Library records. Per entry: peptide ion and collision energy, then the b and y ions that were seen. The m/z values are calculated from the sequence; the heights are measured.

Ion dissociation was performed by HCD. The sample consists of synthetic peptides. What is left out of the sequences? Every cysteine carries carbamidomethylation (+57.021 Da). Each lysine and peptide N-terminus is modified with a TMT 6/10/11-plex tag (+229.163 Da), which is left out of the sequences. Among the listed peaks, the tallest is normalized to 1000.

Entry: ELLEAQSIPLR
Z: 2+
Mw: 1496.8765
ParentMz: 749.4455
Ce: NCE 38
ms2:
  175.119: 700  # y1
  288.203: 30  # y2
  359.213: 1000  # b1
  385.256: 550  # y3
  472.297: 660  # b2
  498.340: 130  # y4
  585.372: 620  # y5
  713.430: 140  # y6
  714.424: 820  # b4
  784.468: 610  # y7
  785.461: 560  # b5
  913.510: 620  # y8
  1000.551: 540  # b7
  1026.594: 370  # y9
  1113.635: 140  # b8
  1139.678: 490  # y10
  1323.772: 80  # b10

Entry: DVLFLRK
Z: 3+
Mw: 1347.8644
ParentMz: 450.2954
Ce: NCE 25
ms2:
  323.234: 80  # y3++
  345.197: 380  # b1
  376.276: 480  # y1
  396.768: 70  # y4++
  444.266: 240  # b2
  453.310: 60  # y5++
  487.305: 360  # b6++
  502.845: 1000  # y6++
  557.350: 690  # b3
  704.418: 450  # b4
  817.502: 70  # b5

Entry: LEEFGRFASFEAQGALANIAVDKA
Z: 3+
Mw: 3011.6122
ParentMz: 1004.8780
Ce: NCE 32
ms2:
  343.254: 91  # b1
  447.313: 818  # y2
  472.297: 91  # b2
  562.340: 364  # y3
  601.339: 91  # b3
  661.408: 364  # y4
  732.445: 1000  # y5
  771.893: 364  # b11++
  807.412: 182  # b12++
  845.529: 273  # y6
  871.441: 273  # b13++
  899.952: 273  # b14++
  935.470: 727  # b15++
  959.572: 455  # y7
  992.012: 727  # b16++
  1027.531: 455  # b17++
  1030.609: 455  # y8
  1084.552: 545  # b18++
  1141.094: 273  # b19++
  1143.693: 91  # y9
  1176.613: 182  # b20++
  1271.752: 91  # y11
  1283.661: 91  # b22++

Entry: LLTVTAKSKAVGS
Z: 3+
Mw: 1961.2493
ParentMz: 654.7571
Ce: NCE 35
ms2:
  343.254: 1000  # b1
  456.338: 523  # b2
  557.386: 387  # b3
  567.866: 159  # y7++
  593.402: 284  # b7++
  603.385: 136  # y8++
  636.918: 80  # b8++
  653.908: 443  # y9++
  656.454: 273  # b4
  690.435: 114  # y5
  703.443: 284  # y10++
  753.966: 682  # y11++
  757.502: 148  # b5
  777.467: 284  # y6
  810.508: 830  # y12++
  815.547: 45  # b9++
  828.539: 68  # b6
  851.066: 114  # b10++
  1134.725: 57  # y7

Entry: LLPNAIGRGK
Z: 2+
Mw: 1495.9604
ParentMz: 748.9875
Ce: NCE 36
ms2:
  343.254: 790  # b1
  376.276: 520  # y1
  433.297: 150  # y2
  456.338: 520  # b2
  521.322: 130  # y8++
  532.843: 70  # b8++
  577.864: 110  # y9++
  667.434: 50  # b4
  738.471: 60  # b5
  851.555: 70  # b6
  944.584: 60  # y7
  1041.637: 1000  # y8
  1154.721: 350  # y9

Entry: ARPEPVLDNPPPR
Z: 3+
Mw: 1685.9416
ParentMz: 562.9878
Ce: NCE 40
ms2:
  175.119: 190  # y1
  185.116: 10  # y3++
  229.158: 90  # b2++
  233.642: 80  # y4++
  272.172: 90  # y2
  277.684: 40  # b3++
  301.207: 30  # b1
  342.206: 400  # b4++
  369.224: 220  # y3
  390.732: 170  # b5++
  457.308: 50  # b2
  466.277: 660  # y4
  496.808: 150  # b7++
  502.780: 10  # y9++
  554.322: 1000  # b8++
  580.320: 560  # y5
  611.343: 730  # b9++
  659.869: 30  # b10++
  683.404: 60  # b4
  695.347: 170  # y6
  780.457: 20  # b5
  808.431: 160  # y7
  879.525: 70  # b6
  907.500: 50  # y8
  992.609: 20  # b7
  1004.552: 220  # y9
  1107.636: 110  # b8
  1221.679: 70  # b9
  1230.648: 70  # y11